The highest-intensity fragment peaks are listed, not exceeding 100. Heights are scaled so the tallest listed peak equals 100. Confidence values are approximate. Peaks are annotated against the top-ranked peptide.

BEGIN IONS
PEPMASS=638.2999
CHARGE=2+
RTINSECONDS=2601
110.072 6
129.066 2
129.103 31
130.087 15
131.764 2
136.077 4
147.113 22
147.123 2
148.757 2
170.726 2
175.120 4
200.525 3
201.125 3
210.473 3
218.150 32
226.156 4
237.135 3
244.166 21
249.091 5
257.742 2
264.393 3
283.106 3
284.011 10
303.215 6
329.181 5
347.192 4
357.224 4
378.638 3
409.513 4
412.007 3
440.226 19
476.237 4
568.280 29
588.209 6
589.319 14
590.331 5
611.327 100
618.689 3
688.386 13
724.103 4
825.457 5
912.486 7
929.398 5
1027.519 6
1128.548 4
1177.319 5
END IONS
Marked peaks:
- imm. H, 110.072
- y1-18, 129.103
- y1-17, 130.087
- y1, 147.113
- y2-17, 201.125
- y2, 218.150
- b2, 249.091
- y3-18, 329.181
- y3, 347.192
- y4, 476.237
- b5, 588.209
- y5, 589.319
- y6, 688.386
- y7, 825.457
- y8, 912.486
- b8, 929.398
- y9, 1027.519
- y10, 1128.548
Best hit: M[Oxidation]TDSHVLEEAK [99%]
Modifications: oxidation on M1
Elemental formula: C52H86N14O21S
Precursor mass error: +3.1 ppm
Intensity explained: 42%
Bonds covered: 10 of 10
Measured neutral mass: 1274.585 Da

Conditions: Species: Homo sapiens. Cleavage enzyme: trypsin. Frag. method: HCD.